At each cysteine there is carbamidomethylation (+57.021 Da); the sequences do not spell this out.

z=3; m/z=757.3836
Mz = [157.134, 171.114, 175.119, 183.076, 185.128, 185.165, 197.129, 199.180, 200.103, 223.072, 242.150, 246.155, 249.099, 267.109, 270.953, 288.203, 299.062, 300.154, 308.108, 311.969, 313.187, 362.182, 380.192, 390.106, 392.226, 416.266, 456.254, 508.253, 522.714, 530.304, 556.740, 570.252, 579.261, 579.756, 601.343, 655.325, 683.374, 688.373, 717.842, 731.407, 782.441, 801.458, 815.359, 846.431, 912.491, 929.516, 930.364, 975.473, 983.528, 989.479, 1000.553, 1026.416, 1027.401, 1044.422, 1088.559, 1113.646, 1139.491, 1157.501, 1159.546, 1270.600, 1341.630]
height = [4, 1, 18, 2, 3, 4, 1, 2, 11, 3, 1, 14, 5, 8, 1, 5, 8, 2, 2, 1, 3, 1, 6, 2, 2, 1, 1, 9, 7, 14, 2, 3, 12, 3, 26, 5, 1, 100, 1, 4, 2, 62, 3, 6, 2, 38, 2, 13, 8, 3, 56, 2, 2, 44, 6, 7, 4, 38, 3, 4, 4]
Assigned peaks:
- y1, 175.119
- y2, 288.203
- y3, 416.266
- y4, 530.304
- y5, 601.343
- y6, 688.373
- y7, 801.458
- y8, 929.516
- y9, 1000.553
- y10, 1113.646
- b2, 267.109
- b3, 380.192
- b4, 508.253
- b5, 655.325
- b6, 815.359
- b8, 1044.422
- b8²⁺, 522.714
- b9, 1157.501
- b9²⁺, 579.261
- b10, 1270.600
- b11, 1341.630
- y7-H2O²⁺, 392.226
- y8-NH3, 912.491
- y8-H2O²⁺, 456.254
- y9-NH3, 983.528
- b2-H2O, 249.099
- b3-H2O, 362.182
- b8-H2O, 1026.416
- b8-NH3, 1027.401
- b9-H2O, 1139.491
- b9-H2O²⁺, 570.252
- internal-LA-CO, 157.134
- internal-LA, 185.128
- internal-AQ, 200.103
- internal-LQ, 242.150
- internal-FC, 308.108
- internal-LAQ, 313.187
- internal-CDN, 390.106
Suggested sequence: EHLQFCDNLLAQLSANQIR
Posterior probability: 99%
Other candidates: none in contention
Modified residues: only the fixed ones | Formula: C97H156N30O31S | Matched intensity: 86% | Cleavages seen: 16 of 18 | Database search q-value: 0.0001 | Source protein: Threonine--tRNA ligase (thrS, A0A060HL75) | Protein positions: 529-547 | Organism: Nitrososphaera viennensis | Neutral mass: 2269.129 Da

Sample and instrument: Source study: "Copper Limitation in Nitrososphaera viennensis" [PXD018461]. Sample: Nitrososphaera viennensis EN76. Proteins were subjected to digestion with trypsin. Measurements were performed with Q Exactive Plus as the instrument. Peaks come from MaxQuant's processed lists, in which most multiply charged fragments are given as 1+.